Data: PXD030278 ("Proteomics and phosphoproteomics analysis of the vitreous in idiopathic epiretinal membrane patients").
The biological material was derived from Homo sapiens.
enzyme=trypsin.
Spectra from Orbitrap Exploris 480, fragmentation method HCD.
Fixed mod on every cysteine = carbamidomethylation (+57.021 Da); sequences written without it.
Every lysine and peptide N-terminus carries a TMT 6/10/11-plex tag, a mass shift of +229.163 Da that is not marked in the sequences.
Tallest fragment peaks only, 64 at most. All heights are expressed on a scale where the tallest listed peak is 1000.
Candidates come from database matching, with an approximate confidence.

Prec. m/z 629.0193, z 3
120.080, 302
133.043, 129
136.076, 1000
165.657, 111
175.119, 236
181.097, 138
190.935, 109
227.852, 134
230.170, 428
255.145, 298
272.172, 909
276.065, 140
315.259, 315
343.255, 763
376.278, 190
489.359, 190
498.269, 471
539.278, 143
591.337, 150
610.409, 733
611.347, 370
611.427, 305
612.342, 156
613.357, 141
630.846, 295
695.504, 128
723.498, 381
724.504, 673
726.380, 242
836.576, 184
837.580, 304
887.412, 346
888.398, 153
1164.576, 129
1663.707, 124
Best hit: IPIGLLYCDLPEPR [99%]
Mods: only the fixed ones
Calculated mass: 1884.0382 Da
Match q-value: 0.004
Protein match: Serotransferrin (TF, P02787)
Protein positions: 149-162
Organism: Homo sapiens
Observed mass: 1884.036 Da
Specificity: one end was not made by the enzyme
Marked peaks: y1 = 175.12, y2 = 272.17, y4 = 498.27, y5 = 611.35, y6 = 726.38, b1 = 343.26, b4 = 610.41, b5 = 723.50, b6 = 836.58, y2-NH3 = 255.15, a1 = 315.26, a5 = 695.50, CD internal = 276.07, immonium C(cam) = 133.04, immonium Y = 136.08, intact tag = 230.17